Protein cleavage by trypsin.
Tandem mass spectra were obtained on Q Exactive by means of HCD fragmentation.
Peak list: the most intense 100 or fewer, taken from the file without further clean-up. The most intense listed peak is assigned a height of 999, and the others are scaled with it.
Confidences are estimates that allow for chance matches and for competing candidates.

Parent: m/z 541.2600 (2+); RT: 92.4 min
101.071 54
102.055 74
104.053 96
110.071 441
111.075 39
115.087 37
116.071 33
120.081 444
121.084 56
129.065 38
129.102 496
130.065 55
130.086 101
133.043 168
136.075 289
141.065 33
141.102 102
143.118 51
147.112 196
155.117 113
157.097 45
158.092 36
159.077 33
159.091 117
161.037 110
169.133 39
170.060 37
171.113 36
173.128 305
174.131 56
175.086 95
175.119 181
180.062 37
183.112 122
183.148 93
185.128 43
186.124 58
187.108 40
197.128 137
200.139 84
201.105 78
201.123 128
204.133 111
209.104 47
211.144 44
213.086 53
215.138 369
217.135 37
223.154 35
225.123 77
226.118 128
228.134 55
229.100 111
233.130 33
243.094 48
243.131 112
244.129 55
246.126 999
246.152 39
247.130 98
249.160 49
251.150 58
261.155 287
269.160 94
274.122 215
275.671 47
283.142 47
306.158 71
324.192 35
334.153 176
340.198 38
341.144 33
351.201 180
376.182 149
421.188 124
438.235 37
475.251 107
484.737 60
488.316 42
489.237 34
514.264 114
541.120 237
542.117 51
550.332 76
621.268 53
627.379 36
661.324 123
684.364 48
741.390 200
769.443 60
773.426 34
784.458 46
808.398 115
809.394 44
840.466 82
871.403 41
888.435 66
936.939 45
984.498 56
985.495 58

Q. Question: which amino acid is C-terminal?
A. Residue: lysine (K).

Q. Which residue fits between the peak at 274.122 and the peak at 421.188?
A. Spacing 147.066 -> phenylalanine (F), residue mass 147.068.

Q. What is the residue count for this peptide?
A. 8 residues long.

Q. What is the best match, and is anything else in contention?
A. C(cam)LFWVDNK (99%)

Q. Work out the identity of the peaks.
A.
imm. F: 120.081
imm. F M+1: 121.084
y1-H2O: 129.102
y1-NH3: 130.086
a1: 133.043
y1: 147.112
imm. W: 159.091
y2-NH3: 244.129
a2: 246.126
a2 M+1: 247.130
y2: 261.155
b2: 274.122
y3: 376.182
b3: 421.188
y4: 475.251
y5: 661.324
y6: 808.398
y6 M+1: 809.394

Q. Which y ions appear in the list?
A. y1, y2, y3, y4, y5 and y6.

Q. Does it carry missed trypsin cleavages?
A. No, none.

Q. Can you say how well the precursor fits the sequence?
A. -0.7 ppm, based on a calculated m/z of 541.2604.

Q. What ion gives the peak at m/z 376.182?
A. That peak, m/z 376.182, is y3: the last 3 residues (DNK), charge 1+.